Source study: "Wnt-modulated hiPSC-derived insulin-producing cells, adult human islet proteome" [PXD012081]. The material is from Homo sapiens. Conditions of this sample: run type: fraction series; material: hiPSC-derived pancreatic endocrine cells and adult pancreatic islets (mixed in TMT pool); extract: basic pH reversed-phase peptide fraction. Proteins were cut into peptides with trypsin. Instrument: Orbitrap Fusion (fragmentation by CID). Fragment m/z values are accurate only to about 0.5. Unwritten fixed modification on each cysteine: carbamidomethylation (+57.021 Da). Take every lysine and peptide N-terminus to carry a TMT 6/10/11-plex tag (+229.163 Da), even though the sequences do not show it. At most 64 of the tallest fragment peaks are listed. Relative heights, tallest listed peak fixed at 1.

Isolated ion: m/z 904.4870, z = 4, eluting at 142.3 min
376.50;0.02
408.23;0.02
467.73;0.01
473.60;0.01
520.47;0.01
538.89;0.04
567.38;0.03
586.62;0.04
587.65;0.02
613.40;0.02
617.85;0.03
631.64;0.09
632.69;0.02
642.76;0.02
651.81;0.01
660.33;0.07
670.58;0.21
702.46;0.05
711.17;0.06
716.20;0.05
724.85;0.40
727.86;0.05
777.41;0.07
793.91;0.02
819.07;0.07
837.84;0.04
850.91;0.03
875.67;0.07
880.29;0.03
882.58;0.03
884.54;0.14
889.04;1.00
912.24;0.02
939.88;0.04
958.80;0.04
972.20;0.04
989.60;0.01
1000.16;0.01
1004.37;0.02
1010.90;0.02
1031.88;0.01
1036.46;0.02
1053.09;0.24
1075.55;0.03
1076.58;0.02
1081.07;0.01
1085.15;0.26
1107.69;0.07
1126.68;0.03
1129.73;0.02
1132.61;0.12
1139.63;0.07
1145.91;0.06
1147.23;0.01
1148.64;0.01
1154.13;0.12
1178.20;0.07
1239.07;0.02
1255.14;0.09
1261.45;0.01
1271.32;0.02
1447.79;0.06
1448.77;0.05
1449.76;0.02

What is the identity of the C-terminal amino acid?
K = lysine.

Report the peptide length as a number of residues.
Its length is 25 residues.

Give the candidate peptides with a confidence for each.
KLNFNGEGEPEELM[Oxidation]VDNWRPAQPLK
Assignment confidence: 99%
Alternative assignments: none

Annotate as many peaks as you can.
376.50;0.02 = none
408.23;0.02 = none
467.73;0.01 = none
473.60;0.01 = none
520.47;0.01 = none
538.89;0.04 = none
567.38;0.03 = none
586.62;0.04 = none
587.65;0.02 = none
613.40;0.02 = none
617.85;0.03 = none
631.64;0.09 = b7++
632.69;0.02 = none
642.76;0.02 = none
651.81;0.01 = none
660.33;0.07 = none
670.58;0.21 = none
702.46;0.05 = none
711.17;0.06 = none
716.20;0.05 = none
724.85;0.40 = b9++
727.86;0.05 = none
777.41;0.07 = none
793.91;0.02 = none
819.07;0.07 = none
837.84;0.04 = none
850.91;0.03 = none
875.67;0.07 = none
880.29;0.03 = none
882.58;0.03 = y6
884.54;0.14 = none
889.04;1.00 = none
912.24;0.02 = none
939.88;0.04 = none
958.80;0.04 = b13++
972.20;0.04 = none
989.60;0.01 = none
1000.16;0.01 = none
1004.37;0.02 = none
1010.90;0.02 = none
1031.88;0.01 = none
1036.46;0.02 = none
1053.09;0.24 = none
1075.55;0.03 = none
1076.58;0.02 = none
1081.07;0.01 = none
1085.15;0.26 = none
1107.69;0.07 = none
1126.68;0.03 = none
1129.73;0.02 = none
1132.61;0.12 = b6
1139.63;0.07 = none
1145.91;0.06 = none
1147.23;0.01 = none
1148.64;0.01 = none
1154.13;0.12 = none
1178.20;0.07 = none
1239.07;0.02 = none
1255.14;0.09 = none
1261.45;0.01 = none
1271.32;0.02 = none
1447.79;0.06 = b9
1448.77;0.05 = b9 13C
1449.76;0.02 = none

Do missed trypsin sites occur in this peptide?
1 in total, after K1.